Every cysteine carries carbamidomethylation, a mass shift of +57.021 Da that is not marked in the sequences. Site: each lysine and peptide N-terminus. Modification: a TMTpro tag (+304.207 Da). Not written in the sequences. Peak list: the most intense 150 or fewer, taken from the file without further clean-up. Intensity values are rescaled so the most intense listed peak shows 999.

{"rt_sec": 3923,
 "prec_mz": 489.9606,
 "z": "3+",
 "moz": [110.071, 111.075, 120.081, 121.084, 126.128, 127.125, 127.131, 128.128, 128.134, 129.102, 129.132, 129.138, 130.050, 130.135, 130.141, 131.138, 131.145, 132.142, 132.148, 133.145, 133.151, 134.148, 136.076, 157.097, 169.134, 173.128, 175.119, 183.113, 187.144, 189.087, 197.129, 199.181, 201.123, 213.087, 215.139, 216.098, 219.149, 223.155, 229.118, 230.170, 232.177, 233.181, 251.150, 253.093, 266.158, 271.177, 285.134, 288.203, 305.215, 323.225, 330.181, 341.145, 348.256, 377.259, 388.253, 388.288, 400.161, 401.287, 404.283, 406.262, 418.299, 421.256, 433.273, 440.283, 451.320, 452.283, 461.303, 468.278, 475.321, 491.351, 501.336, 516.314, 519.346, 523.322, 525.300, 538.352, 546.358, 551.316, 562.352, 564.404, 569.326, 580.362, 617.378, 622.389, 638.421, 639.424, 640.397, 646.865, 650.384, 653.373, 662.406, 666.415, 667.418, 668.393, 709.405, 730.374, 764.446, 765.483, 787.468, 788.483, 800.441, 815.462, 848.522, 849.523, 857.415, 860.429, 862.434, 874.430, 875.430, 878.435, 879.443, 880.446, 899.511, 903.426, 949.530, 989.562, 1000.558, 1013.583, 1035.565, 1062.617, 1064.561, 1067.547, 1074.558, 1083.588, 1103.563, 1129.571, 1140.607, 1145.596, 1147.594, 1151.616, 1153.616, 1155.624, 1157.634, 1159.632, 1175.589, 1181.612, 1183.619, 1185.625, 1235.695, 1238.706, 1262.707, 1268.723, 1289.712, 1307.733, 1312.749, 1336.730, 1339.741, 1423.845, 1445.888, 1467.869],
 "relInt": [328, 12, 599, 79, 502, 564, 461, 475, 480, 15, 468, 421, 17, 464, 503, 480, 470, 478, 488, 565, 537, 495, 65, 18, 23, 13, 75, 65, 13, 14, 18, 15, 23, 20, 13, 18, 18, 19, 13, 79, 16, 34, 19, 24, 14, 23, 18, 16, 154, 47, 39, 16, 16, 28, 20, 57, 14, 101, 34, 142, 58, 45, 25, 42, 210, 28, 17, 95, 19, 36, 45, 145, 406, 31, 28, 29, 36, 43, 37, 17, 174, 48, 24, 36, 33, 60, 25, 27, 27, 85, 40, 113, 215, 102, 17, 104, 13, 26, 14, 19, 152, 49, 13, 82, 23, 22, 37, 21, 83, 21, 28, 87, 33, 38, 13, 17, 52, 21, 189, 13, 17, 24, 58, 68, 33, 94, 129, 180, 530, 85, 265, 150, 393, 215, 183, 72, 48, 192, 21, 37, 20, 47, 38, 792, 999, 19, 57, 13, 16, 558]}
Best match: TLFVTEK + a sodium ion in place of a proton (+21.982 Da) (site open), low
Ion assignments:
120.08,F immonium
121.08,F immonium iso1
126.13,tag reporter
127.13,tag reporter
127.13,tag reporter
128.13,tag reporter
128.13,tag reporter
129.13,tag reporter
129.14,tag reporter
130.14,tag reporter
130.14,tag reporter
131.14,tag reporter
131.15,tag reporter
132.14,tag reporter
132.15,tag reporter
133.15,tag reporter
133.15,tag reporter
134.15,tag reporter
305.22,tag ion
406.26,b1
451.32,y1
501.34,b2-H2O
519.35,b2
638.42,a3
666.42,b3
765.48,b4
848.52,b5-H2O
949.53,y5
1062.62,y6
1467.87,precursor

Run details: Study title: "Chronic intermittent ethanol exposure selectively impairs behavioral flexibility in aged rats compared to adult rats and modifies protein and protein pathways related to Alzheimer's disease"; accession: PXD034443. Organism: Rattus norvegicus. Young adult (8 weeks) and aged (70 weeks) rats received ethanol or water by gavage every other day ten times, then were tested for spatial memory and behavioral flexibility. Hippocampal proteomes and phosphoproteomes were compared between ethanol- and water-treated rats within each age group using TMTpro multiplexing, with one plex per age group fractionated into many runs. Conditions of this sample: material: hippocampus; time: young adult (8 weeks old at start); tmt mix: ethanol gavage and water gavage rats; fraction: 13. Protein cleavage by trypsin. Tandem mass spectra were obtained on Q Exactive HF.